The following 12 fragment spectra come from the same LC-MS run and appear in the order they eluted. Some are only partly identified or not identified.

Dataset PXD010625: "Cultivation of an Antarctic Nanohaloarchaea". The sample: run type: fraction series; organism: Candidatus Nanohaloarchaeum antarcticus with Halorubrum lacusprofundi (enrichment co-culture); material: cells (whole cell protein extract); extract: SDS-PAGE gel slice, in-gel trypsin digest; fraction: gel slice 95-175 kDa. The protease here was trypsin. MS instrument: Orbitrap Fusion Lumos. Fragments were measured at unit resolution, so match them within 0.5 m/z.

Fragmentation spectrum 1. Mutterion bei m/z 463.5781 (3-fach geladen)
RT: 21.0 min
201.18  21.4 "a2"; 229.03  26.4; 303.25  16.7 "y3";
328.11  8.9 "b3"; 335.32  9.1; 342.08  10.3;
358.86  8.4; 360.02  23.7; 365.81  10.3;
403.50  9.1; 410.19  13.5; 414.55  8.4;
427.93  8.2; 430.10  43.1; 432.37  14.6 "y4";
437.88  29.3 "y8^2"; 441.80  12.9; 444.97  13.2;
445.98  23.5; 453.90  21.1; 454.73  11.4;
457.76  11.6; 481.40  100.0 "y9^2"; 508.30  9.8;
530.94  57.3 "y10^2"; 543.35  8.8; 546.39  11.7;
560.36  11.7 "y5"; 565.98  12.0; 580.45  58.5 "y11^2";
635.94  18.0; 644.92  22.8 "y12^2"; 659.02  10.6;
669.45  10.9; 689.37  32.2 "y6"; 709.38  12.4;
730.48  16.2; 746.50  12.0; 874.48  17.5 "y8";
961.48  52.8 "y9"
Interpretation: VEVVSGKEQEGAR with an M+1 precursor
Estimated confidence: firm
Next best: n/a
Modified residues: none
Molecular formula: C57H98N18O22
Theoretical neutral mass: 1386.7103 Da
Precursor neutral mass: 1387.712 Da (M+1 peak)

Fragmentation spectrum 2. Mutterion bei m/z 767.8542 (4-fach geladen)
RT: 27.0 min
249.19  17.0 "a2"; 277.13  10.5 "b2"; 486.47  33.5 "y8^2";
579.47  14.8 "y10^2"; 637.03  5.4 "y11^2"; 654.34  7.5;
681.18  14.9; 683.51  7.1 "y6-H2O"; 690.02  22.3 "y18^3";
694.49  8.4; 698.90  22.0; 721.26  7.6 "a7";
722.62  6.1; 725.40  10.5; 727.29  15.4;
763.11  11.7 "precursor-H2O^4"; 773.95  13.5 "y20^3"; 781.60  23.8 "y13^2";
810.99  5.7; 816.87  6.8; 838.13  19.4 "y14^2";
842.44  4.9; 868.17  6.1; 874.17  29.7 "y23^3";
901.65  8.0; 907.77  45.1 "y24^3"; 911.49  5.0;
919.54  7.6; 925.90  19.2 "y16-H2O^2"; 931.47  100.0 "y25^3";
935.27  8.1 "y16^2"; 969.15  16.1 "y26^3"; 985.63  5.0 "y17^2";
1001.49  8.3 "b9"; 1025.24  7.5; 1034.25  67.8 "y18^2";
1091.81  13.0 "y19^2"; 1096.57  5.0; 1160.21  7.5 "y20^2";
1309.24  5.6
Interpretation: YLATGNEHDPTGHIC(cam)EDADNRVAQIDR with an M+1 precursor
Estimated confidence: firm
Next best: n/a
Modified residues: carbamidomethylation on C15
Molecular formula: C126H195N41O47S
Theoretical neutral mass: 3066.3850 Da
Precursor neutral mass: 3067.388 Da (M+1 peak)

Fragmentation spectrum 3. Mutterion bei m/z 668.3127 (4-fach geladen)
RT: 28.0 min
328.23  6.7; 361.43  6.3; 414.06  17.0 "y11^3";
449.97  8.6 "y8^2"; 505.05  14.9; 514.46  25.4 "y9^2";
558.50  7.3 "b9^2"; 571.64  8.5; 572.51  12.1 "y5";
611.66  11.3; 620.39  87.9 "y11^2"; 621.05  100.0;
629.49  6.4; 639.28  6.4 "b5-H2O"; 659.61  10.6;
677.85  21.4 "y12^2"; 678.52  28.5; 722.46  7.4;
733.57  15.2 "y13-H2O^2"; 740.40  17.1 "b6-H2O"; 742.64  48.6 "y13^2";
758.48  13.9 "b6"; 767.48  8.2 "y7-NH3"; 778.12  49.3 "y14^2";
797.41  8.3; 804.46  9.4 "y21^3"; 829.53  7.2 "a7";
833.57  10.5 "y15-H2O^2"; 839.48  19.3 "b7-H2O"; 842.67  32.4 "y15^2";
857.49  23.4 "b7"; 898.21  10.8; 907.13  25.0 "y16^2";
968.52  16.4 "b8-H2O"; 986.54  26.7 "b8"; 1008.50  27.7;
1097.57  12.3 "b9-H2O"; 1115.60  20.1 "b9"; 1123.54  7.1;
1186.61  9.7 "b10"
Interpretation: EELRETVEEAEDPDENPDRLAGR with an M+1 precursor
Estimated confidence: firm
Next best: n/a
Modified residues: none
Molecular formula: C108H173N33O46
Theoretical neutral mass: 2668.2212 Da
Precursor neutral mass: 2669.222 Da (M+1 peak)

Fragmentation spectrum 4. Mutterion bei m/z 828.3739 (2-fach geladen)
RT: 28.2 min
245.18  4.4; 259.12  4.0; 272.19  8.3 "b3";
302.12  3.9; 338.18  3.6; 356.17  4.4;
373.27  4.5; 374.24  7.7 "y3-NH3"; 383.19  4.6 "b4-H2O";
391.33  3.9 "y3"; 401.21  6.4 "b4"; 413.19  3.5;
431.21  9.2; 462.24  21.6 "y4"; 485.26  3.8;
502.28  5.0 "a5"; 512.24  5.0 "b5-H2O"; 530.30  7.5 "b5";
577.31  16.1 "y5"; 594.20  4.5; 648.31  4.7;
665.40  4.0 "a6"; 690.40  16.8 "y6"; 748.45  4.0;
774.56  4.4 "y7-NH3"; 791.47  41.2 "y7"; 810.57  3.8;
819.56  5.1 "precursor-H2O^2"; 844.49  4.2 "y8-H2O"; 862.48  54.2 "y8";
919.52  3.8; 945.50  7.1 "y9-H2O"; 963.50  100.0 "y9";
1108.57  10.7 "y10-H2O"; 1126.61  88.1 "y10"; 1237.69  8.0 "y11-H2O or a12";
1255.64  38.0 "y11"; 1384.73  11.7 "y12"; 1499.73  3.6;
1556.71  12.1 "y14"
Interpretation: VN(deam)GEEYTATLDASER
Estimated confidence: good
Next best: n/a
Modified residues: deamidation on N2
Molecular formula: C68H106N18O30
Theoretical neutral mass: 1654.7322 Da
Precursor mass error: +0.6 ppm
Precursor neutral mass: 1654.733 Da

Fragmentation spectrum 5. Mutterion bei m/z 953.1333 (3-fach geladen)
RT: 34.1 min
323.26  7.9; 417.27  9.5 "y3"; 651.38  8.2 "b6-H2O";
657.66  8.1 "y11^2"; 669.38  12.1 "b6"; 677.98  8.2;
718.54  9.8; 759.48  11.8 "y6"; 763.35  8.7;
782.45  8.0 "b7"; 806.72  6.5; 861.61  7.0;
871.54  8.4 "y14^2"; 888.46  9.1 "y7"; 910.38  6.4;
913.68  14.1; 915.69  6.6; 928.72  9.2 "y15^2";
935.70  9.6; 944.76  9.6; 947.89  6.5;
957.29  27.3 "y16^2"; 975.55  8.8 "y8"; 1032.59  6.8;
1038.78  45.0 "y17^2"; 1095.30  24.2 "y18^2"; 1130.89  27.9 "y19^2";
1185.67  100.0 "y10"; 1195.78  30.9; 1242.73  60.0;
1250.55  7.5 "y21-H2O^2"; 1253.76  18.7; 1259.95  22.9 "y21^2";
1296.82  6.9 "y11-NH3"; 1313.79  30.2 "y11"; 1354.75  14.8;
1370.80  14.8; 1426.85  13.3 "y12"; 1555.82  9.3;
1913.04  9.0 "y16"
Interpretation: NPQEEAIYGNEE(cam)IKPLSENLDELR
Estimated confidence: tentative
Next best: NPQEEAIYGNE(cam)EIKPLSENLDELR, speculative
Precursor neutral mass: 2856.378 Da

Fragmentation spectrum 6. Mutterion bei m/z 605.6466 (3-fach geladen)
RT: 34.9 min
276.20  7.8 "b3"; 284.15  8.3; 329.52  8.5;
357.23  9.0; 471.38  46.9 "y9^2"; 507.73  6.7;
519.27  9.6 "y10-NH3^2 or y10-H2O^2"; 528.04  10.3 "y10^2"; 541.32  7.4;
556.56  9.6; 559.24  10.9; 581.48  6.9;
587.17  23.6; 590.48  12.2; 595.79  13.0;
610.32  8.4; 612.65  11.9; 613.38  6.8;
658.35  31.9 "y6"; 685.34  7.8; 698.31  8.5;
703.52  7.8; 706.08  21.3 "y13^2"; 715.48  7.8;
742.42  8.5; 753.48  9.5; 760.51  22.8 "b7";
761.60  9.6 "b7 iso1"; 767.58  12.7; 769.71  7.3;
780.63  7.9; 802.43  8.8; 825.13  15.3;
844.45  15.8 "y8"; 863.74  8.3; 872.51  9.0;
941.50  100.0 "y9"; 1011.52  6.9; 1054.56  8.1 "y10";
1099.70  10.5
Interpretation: AGFQWGLLPGEPNDKGK with an M+1 precursor
Estimated confidence: good
Next best: n/a
Modified residues: none
Molecular formula: C83H124N22O24
Theoretical neutral mass: 1812.9159 Da
Precursor neutral mass: 1813.918 Da (M+1 peak)

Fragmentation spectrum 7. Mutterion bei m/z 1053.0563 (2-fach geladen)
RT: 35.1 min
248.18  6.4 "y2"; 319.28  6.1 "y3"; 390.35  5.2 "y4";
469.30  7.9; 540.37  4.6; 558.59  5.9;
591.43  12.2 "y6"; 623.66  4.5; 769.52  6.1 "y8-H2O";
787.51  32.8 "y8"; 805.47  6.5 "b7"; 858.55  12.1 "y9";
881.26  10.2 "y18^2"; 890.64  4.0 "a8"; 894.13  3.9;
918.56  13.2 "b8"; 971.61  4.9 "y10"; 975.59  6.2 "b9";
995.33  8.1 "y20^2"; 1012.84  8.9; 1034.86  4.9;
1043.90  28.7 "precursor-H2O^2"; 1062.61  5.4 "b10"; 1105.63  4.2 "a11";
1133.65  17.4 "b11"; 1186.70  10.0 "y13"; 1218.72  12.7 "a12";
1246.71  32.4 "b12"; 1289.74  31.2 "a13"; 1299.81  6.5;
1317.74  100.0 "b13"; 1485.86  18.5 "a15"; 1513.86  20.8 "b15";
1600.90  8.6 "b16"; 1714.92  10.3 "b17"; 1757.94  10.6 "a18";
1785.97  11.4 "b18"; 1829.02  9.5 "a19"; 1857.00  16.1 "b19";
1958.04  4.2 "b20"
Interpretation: DIDRFSAIGSALAPVSNAATK with an M+1 precursor
Estimated confidence: firm
Next best: n/a
Modified residues: none
Molecular formula: C91H150N26O31
Theoretical neutral mass: 2103.0960 Da
Precursor neutral mass: 2104.098 Da (M+1 peak)

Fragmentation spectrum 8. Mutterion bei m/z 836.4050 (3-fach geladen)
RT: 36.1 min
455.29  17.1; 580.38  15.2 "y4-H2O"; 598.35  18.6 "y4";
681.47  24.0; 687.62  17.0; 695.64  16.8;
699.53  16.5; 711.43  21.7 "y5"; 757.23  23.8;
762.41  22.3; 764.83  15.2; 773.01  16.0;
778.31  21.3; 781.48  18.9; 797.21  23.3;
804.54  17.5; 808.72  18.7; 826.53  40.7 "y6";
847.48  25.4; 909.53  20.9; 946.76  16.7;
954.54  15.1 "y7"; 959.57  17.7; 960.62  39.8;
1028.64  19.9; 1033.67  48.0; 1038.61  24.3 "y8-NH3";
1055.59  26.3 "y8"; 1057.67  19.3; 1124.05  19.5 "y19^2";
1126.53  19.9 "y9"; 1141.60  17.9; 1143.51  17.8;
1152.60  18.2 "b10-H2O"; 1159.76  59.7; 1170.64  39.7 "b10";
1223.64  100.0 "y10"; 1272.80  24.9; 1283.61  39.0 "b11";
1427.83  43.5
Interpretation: MEDNITTDHIIPATQDILM(ox)YR with an M+1 precursor
Estimated confidence: firm
Next best: n/a
Modified residues: oxidation on M19
Molecular formula: C107H172N28O37S2
Theoretical neutral mass: 2505.1880 Da
Precursor neutral mass: 2506.193 Da (M+1 peak)

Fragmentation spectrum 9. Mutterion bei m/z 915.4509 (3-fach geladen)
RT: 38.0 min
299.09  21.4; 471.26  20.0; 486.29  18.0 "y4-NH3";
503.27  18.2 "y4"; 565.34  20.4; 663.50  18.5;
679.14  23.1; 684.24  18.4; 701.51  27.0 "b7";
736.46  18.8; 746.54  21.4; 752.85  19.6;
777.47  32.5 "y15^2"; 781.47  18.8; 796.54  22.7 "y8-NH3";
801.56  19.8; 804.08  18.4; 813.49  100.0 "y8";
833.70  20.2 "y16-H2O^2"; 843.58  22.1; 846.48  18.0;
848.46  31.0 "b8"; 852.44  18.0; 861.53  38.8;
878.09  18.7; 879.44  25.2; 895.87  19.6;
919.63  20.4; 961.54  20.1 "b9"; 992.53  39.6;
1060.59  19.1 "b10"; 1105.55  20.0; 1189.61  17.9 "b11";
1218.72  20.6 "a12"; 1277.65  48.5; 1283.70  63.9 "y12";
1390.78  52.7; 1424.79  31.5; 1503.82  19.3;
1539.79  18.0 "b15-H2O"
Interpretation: GKDGDLDFLVEGLTPDEEPGGVDLQK with an M+1 precursor
Estimated confidence: good
Next best: n/a
Modified residues: none
Molecular formula: C119H187N29O45
Theoretical neutral mass: 2742.3236 Da
Precursor neutral mass: 2743.331 Da (M+1 peak)

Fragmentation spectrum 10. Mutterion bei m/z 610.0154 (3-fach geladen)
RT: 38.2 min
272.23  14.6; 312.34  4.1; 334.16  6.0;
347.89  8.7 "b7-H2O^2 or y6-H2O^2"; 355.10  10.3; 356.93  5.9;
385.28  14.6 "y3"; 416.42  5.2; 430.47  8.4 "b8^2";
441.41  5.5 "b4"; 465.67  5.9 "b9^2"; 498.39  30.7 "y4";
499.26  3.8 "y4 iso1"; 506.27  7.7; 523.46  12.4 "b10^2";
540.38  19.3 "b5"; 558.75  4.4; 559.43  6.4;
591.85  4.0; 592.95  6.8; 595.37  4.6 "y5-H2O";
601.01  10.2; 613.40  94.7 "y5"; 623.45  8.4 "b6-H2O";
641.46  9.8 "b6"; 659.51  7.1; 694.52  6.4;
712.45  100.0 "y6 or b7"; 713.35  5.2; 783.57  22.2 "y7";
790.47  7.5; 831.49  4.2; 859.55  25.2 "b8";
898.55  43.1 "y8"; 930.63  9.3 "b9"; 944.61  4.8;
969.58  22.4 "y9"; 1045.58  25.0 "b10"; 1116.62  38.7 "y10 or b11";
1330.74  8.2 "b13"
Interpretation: KQLAVTAFADAVDIVPR(me)
Estimated confidence: tentative
Next best: KQLAVTAFADAVD(me)IVPR, speculative
Precursor neutral mass: 1827.024 Da

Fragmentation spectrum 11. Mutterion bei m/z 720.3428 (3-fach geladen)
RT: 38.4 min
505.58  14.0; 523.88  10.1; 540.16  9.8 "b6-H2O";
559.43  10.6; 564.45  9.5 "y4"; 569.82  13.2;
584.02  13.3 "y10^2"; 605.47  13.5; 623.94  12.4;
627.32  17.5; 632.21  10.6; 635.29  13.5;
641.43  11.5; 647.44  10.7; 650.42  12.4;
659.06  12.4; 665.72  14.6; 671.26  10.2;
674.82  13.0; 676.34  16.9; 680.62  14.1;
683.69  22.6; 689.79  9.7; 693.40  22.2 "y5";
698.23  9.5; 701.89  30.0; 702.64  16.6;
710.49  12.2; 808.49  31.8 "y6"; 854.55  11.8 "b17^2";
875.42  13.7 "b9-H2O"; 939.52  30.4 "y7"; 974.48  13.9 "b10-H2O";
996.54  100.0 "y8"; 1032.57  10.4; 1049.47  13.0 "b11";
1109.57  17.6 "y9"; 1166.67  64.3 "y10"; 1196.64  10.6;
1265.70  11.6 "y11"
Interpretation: NAN(deam)GEAYATVGIGMDELYLR with an M+1 precursor
Estimated confidence: fair
Next best: N(deam)ANGEAYATVGIGMDELYLR with an M+1 precursor, speculative
Precursor neutral mass: 2158.007 Da (M+1 peak)

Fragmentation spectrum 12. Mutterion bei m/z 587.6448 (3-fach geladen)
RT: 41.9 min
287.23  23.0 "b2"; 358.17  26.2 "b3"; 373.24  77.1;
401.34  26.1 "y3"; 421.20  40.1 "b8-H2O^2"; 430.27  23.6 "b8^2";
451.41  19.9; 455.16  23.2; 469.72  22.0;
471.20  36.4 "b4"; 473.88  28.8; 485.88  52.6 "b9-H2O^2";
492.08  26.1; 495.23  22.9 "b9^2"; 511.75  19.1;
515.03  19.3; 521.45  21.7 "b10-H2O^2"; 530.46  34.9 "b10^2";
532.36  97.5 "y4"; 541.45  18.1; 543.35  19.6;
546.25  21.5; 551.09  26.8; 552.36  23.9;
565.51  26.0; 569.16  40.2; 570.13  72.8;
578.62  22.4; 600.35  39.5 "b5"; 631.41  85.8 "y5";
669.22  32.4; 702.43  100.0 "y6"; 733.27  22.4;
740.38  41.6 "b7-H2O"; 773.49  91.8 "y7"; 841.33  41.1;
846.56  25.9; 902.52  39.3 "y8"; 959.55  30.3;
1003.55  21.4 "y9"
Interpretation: (cam)-TQAIESATEAAVMILR
Estimated confidence: speculative
Next best: (cam)-TQAIESATEAAVMLLR, speculative
Precursor neutral mass: 1759.913 Da